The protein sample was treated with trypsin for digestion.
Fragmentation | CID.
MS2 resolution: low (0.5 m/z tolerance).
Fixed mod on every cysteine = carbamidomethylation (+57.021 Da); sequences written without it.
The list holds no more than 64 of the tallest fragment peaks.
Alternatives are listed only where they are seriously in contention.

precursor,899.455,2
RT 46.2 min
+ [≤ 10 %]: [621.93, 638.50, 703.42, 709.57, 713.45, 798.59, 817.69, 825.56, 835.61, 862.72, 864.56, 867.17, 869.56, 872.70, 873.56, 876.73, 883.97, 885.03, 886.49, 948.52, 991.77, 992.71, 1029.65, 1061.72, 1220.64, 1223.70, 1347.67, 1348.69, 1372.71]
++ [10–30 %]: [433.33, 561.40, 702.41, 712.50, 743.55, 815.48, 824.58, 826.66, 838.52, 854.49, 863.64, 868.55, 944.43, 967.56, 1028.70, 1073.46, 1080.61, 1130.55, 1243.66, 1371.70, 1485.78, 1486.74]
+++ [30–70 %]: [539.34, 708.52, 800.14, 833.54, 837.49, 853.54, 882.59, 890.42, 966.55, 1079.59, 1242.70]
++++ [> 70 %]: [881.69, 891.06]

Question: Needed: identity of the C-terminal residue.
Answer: Lysine (K).

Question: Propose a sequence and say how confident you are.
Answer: QAINEYLEEFKSQAK [very strong]

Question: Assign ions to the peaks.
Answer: 890.42 (parent-H2O++); 1242.70 (y10); 1079.59 (y9); 966.55 (y8); 539.34 (b5-NH3); 800.14 (y13++); 837.49 (y7); 708.52 (y6); 702.41 (b6-NH3); 433.33 (y4); 743.55 (y12++); 1485.78 (y12); 1243.66 (y10 13C); 1080.61 (y9 13C); 815.48 (b7-NH3); 826.66 (b14++ or y14-H2O++); 967.56 (y8 13C); 1073.46 (b9-NH3); 561.40 (y5); 1486.74 (y12 13C); 1371.70 (y11); 838.52 (y7 13C); 944.43 (b8-NH3); 835.61 (y14++); 1220.64 (b10-NH3); 1372.71 (y11 13C); 1347.67 (b11-H2O); 948.52 (y8-H2O); 709.57 (y6 13C); 621.93 (y10++); 703.42 (b6-NH3 13C); 1061.72 (y9-H2O)

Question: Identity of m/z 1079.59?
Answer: Peak at m/z 1079.59, assigned y9: the last 9 residues (LEEFKSQAK), charge 1+.

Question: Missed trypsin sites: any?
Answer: The sequence shows 1: after K11.

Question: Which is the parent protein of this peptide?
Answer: ATP synthase subunit alpha, chloroplastic (atpA, P26526), residues 492 to 506.

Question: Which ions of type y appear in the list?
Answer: y4, y5, y6, y7, y8, y9, y10, y11, y12, y13 and y14.